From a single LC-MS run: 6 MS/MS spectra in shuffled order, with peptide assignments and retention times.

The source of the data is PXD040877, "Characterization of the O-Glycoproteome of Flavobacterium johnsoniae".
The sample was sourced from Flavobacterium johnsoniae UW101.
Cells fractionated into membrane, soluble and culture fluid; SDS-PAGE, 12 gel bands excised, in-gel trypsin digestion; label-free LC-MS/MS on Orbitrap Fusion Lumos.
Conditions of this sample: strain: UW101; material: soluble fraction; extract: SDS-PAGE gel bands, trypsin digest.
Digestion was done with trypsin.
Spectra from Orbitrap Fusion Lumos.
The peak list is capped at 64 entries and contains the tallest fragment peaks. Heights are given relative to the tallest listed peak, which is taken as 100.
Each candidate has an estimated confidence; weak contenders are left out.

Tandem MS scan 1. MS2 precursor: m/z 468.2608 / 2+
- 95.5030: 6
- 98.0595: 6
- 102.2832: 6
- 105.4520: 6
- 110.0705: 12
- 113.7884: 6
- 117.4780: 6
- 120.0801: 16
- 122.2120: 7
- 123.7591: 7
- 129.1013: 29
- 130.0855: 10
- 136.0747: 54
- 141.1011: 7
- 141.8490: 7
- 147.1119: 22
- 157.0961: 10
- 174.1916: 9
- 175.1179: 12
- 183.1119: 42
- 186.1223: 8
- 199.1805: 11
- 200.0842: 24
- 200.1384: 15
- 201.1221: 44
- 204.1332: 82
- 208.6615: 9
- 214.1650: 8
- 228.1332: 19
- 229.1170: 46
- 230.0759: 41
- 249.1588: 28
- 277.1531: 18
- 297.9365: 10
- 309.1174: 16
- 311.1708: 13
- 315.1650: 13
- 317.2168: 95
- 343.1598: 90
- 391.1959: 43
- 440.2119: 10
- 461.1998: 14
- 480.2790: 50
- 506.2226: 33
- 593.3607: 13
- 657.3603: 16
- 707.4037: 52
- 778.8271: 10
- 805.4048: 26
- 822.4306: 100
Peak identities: 147.1119 -> y1 +K | 204.1332 -> y2 +G | 317.2168 -> y3 +L | 480.2790 -> y4 +Y | 593.3607 -> y5 +L | 707.4037 -> y6 +N | 822.4306 -> y7 +D | 229.1170 -> b2 +ID | 343.1598 -> b3 +N | 129.1013 -> y1-H2O | 130.0855 -> y1-NH3 | 186.1223 -> y2-H2O | 805.4048 -> y7-NH3 | 201.1221 -> a2 | 315.1650 -> a3 | 200.1384 -> int NL-CO | 228.1332 -> int NL | 230.0759 -> int DN | 249.1588 -> int LY-CO | 277.1531 -> int LY | 391.1959 -> int NLY | 506.2226 -> int DNLY | 136.0747 -> Imm-Y
Likeliest peptide: IDNLYLGK (prob. 0.99)
tR = 29.2 min

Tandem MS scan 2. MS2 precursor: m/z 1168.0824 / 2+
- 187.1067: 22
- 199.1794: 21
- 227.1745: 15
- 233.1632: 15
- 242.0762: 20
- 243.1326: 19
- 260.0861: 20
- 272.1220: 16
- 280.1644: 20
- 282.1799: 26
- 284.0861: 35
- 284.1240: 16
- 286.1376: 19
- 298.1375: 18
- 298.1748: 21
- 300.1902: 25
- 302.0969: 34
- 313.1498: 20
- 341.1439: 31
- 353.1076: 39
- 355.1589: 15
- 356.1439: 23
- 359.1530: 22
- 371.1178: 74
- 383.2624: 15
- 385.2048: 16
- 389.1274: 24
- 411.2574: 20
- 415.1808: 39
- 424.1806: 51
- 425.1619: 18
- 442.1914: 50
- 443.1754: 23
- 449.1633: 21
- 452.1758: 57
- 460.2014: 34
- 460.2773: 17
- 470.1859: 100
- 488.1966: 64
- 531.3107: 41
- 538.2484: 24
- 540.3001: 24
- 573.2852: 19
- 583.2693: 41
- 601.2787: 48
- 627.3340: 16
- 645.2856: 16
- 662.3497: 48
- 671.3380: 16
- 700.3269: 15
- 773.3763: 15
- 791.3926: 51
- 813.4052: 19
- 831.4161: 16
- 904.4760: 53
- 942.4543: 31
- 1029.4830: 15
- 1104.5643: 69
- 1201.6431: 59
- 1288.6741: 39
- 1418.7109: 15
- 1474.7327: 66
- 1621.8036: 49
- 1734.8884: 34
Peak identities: 460.2773 -> y4 | 531.3107 -> y5 +A | 662.3497 -> y6 +M | 791.3926 -> y7 +E | 904.4760 -> y8 +I | 1201.6431 -> y11 +PTV | 1288.6741 -> y12 +S | 1474.7327 -> y14 +GE | 1621.8036 -> y15 +F | 1734.8884 -> y16 +I | 302.0969 -> b3 +EGD | 389.1274 -> b4 +S | 488.1966 -> b5 +V | 601.2787 -> b6 +I | 773.3763 -> y7-H2O | 284.0861 -> b3-H2O | 371.1178 -> b4-H2O | 470.1859 -> b5-H2O | 583.2693 -> b6-H2O | 1029.4830 -> b10-H2O | 460.2014 -> a5 | 573.2852 -> a6 | 187.1067 -> int SV | 199.1794 -> int II-CO | 227.1745 -> int II | 242.0762 -> int GDS-H2O | 243.1326 -> int IE | 260.0861 -> int GDS | 272.1220 -> int AEA | 280.1644 -> int PTV-H2O | 282.1799 -> int SVI-H2O | 286.1376 -> int SPT | 298.1748 -> int PTV | 300.1902 -> int SVI | 359.1530 -> int GDSV | 385.2048 -> int SPTV | 411.2574 -> int PTVI | 415.1808 -> int ESPT | 540.3001 -> int PTVIE | 671.3380 -> int PTVIEM
Likeliest peptide: EGDSVIIFGESPTVIEMAEALK (prob. 0.99)
tR = 49.2 min

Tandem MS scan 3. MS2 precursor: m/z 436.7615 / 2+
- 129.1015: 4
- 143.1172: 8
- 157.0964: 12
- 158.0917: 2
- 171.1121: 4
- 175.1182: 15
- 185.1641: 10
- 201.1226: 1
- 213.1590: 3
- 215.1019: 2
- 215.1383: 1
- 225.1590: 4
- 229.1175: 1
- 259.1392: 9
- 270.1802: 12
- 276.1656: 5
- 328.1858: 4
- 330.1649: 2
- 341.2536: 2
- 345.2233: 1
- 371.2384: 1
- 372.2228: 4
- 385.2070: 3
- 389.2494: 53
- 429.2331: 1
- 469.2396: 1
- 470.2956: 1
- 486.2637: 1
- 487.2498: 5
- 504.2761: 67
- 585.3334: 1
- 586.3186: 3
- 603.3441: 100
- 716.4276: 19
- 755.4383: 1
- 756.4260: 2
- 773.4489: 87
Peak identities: 175.1182 -> y1 +R | 276.1656 -> y2 +T | 389.2494 -> y3 +L | 504.2761 -> y4 +D | 603.3441 -> y5 +V | 716.4276 -> y6 +I | 773.4489 -> y7 +G | 157.0964 -> b2 +VG | 270.1802 -> b3 +I | 158.0917 -> y1-NH3 | 259.1392 -> y2-NH3 | 371.2384 -> y3-H2O | 372.2228 -> y3-NH3 | 486.2637 -> y4-H2O | 487.2498 -> y4-NH3 | 585.3334 -> y5-H2O | 586.3186 -> y5-NH3 | 755.4383 -> y7-H2O | 756.4260 -> y7-NH3 | 129.1015 -> a2 | 143.1172 -> int GI-CO | 171.1121 -> int GI | 185.1641 -> int IV-CO | 201.1226 -> int DL-CO | 213.1590 -> int IV | 215.1019 -> int VD | 215.1383 -> int LT | 229.1175 -> int DL | 328.1858 -> int IVD | 330.1649 -> int DLT | 385.2070 -> int GIVD | 429.2331 -> int VDLT
Likeliest peptide: VGIVDLTR (prob. 0.99)
tR = 32.2 min

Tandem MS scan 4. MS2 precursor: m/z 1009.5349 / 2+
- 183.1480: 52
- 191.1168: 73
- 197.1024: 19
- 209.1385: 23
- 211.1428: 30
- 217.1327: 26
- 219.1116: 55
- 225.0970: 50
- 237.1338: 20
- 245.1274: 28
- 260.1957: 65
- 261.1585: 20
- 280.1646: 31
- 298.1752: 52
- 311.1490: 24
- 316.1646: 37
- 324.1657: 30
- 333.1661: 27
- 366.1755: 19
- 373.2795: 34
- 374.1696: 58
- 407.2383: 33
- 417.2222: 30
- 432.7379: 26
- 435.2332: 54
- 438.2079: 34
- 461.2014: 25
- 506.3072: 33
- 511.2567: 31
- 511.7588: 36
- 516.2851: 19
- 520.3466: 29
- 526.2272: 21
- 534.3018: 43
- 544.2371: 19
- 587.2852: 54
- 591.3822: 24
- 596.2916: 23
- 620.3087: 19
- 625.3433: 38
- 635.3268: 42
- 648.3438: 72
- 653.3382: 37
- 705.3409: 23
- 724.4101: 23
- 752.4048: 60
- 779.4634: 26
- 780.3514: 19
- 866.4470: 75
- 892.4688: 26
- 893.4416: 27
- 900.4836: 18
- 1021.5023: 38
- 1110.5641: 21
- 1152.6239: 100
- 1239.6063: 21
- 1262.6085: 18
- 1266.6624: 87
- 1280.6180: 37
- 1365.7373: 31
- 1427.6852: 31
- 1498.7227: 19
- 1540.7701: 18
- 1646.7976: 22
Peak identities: 260.1957 -> y2 +IK | 373.2795 -> y3 +L | 520.3466 -> y4 +F | 591.3822 -> y5 +A | 779.4634 -> y7 +ST | 1152.6239 -> y10 +PFE | 1266.6624 -> y11 +N | 1365.7373 -> y12 +V | 900.4836 -> y16++ | 219.1116 -> b2 +AF | 316.1646 -> b3 +P | 516.2851 -> b5 +LS | 653.3382 -> b6 +H | 752.4048 -> b7 +V | 866.4470 -> b8 +N | 1110.5641 -> b10 +PF | 1239.6063 -> b11 +E | 620.3087 -> b11++ | 1427.6852 -> b13 +ST | 1498.7227 -> b14 +A | 635.3268 -> b6-H2O | 705.3409 -> b13-H2O++ | 191.1168 -> a2 | 625.3433 -> a6 | 724.4101 -> a7 | 183.1480 -> int PL-CO | 197.1024 -> int SH-CO | 209.1385 -> int HV-CO | 211.1428 -> int PL | 217.1327 -> int FP-CO | 225.0970 -> int SH | 237.1338 -> int HV | 245.1274 -> int FP | 261.1585 -> int FL | 280.1646 -> int PLS-H2O | 298.1752 -> int PLS | 324.1657 -> int SHV | 374.1696 -> int PFE | 435.2332 -> int PLSH | 438.2079 -> int SHVN | 461.2014 -> int PFES | 534.3018 -> int PLSHV | 648.3438 -> int PLSHVN
Likeliest peptide: AFPLSHVNPFESTAFLIK (prob. 0.99)
tR = 41.3 min

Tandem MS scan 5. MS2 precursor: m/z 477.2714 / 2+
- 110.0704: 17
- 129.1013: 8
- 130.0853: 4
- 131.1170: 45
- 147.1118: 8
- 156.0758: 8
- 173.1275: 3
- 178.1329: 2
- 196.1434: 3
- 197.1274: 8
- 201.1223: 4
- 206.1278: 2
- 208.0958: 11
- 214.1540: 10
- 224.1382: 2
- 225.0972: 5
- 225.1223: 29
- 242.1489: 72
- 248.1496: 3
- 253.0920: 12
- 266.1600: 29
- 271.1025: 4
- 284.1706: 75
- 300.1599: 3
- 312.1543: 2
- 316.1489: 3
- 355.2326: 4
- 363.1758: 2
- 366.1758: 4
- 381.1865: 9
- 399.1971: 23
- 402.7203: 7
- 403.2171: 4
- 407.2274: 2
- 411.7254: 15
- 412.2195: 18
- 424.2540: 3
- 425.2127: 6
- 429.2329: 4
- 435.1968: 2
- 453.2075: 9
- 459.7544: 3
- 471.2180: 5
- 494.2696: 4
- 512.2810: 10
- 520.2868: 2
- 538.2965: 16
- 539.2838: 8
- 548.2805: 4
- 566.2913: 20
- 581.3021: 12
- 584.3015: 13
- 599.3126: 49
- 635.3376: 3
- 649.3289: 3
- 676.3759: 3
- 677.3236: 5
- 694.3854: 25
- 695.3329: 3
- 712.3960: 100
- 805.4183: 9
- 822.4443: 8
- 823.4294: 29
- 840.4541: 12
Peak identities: 147.1118 -> y1 +K | 284.1706 -> y2 +H | 399.1971 -> y3 +D | 512.2810 -> y4 +I | 599.3126 -> y5 +S | 300.1599 -> y5++ | 712.3960 -> y6 +L | 840.4541 -> y7 +Q | 242.1489 -> b2 +IQ | 355.2326 -> b3 +L | 129.1013 -> y1-H2O | 130.0853 -> y1-NH3 | 266.1600 -> y2-H2O | 381.1865 -> y3-H2O | 494.2696 -> y4-H2O | 581.3021 -> y5-H2O | 694.3854 -> y6-H2O | 822.4443 -> y7-H2O | 823.4294 -> y7-NH3 | 411.7254 -> y7-H2O++ | 412.2195 -> y7-NH3++ | 224.1382 -> b2-H2O | 225.1223 -> b2-NH3 | 424.2540 -> b4-H2O | 214.1540 -> a2 | 173.1275 -> int LS-CO | 201.1223 -> int LS | 225.0972 -> int DH-CO | 253.0920 -> int DH | 316.1489 -> int SID | 366.1758 -> int IDH | 429.2329 -> int LSID | 453.2075 -> int SIDH | 110.0704 -> Imm-H
Likeliest peptide: IQLSIDHK (prob. 0.99)
tR = 24.6 min

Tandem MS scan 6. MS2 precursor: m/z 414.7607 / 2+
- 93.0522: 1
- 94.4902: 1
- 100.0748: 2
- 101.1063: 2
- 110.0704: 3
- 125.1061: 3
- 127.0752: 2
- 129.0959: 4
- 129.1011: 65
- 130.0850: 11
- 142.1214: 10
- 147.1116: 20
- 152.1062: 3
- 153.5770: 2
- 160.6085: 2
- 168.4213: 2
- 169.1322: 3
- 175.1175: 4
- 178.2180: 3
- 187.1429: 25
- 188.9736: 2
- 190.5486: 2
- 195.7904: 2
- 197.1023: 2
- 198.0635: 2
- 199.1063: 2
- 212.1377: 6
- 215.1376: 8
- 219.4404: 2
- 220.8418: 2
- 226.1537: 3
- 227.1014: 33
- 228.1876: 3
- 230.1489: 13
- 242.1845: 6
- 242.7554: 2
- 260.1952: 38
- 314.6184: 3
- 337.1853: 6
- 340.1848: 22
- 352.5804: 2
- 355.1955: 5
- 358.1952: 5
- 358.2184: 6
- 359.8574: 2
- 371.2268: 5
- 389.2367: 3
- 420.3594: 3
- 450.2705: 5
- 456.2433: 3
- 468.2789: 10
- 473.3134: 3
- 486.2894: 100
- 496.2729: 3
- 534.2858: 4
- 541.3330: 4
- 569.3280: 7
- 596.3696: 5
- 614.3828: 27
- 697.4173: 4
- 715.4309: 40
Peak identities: 147.1116 -> y1 +K | 260.1952 -> y2 +I | 389.2367 -> y3 +E | 486.2894 -> y4 +P | 614.3828 -> y5 +K | 715.4309 -> y6 +T | 358.2184 -> y6++ | 215.1376 -> b2 +IT | 569.3280 -> b5 +KPE | 129.1011 -> y1-H2O | 130.0850 -> y1-NH3 | 242.1845 -> y2-H2O | 371.2268 -> y3-H2O | 468.2789 -> y4-H2O | 596.3696 -> y5-H2O | 697.4173 -> y6-H2O | 187.1429 -> a2 | 541.3330 -> a5 | 199.1063 -> int PE-CO | 212.1377 -> int TK-H2O | 226.1537 -> int KP | 227.1014 -> int PE | 230.1489 -> int TK | 337.1853 -> int KPE-H2O | 340.1848 -> int PEI | 355.1955 -> int KPE | 456.2433 -> int TKPE | 101.1063 -> Imm-K
Likeliest peptide: ITKPEIK (prob. 0.99)
tR = 20.3 min